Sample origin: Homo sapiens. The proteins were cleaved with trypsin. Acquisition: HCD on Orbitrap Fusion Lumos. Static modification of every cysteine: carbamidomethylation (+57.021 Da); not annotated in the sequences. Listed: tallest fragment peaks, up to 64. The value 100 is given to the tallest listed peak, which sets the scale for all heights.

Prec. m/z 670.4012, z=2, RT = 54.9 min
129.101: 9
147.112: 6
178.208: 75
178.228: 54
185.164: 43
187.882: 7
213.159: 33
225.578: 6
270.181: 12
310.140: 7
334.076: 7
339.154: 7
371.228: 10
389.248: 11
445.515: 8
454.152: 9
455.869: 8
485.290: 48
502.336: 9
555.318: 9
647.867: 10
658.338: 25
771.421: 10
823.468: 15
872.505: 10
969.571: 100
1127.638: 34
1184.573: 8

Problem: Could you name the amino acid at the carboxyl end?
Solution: The residue is lysine (K).

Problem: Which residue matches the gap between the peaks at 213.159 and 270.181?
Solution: It works out to 57.022, which fits glycine (G) (residue mass 57.021).

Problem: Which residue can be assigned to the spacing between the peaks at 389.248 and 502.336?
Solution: The two peaks differ by 113.088; this matches leucine or isoleucine (L/I), residue mass 113.084.

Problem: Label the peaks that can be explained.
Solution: 147.112 [y1 +K], 389.248 [y2 +K[+114.0429]], 502.336 [y3 +L], 969.571 [y8], 485.290 [y8^2+], 1127.638 [y10 +GT], 213.159 [b2 +LV], 270.181 [b3 +G], 371.228 [b4 +T], 129.101 [y1-18], 555.318 [y10-18^2+], 185.164 [a2]

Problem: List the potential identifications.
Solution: LVGTPGAELLK[+114.0429]K
Match confidence: 0.99